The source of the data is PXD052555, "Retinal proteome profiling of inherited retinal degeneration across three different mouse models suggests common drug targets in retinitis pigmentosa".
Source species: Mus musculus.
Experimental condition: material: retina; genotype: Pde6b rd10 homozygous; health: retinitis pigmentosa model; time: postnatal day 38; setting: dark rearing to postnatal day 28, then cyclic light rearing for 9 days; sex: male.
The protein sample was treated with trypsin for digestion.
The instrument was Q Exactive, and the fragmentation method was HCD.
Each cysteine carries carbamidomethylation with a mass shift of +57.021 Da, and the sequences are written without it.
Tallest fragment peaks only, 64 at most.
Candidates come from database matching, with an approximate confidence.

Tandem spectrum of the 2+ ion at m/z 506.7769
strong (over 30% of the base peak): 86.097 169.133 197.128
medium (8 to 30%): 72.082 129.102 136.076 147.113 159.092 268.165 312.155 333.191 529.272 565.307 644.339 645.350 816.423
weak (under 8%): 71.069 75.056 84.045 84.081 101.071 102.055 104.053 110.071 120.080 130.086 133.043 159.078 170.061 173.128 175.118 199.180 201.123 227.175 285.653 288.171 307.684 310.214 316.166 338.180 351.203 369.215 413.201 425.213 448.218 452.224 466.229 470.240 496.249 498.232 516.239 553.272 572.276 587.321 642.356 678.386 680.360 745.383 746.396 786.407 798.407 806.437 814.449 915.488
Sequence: PVATPVDWK [high]
Modified residues: none | Explained intensity: 62% | Backbone bonds with an ion: 7 of 8 | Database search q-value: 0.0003 | Measured neutral mass: 1011.539 Da
Fragment matches: 147.113 is y1; 333.191 is y2; 448.218 is y3; 644.339 is y5; 745.383 is y6; 816.423 is y7; 915.488 is y8; 197.128 is b2; 268.165 is b3; 369.215 is b4; 680.360 is b7; 129.102 is y1-H2O; 130.086 is y1-NH3; 316.166 is y2-NH3; 529.272 is y4-H2O; 798.407 is y7-H2O; 351.203 is b4-H2O; 169.133 is a2; 312.155 is PVD internal; 413.201 is TPVD internal; 498.232 is PVDW internal; 72.082 is imm V; 84.081 is imm K-NH3; 159.092 is imm W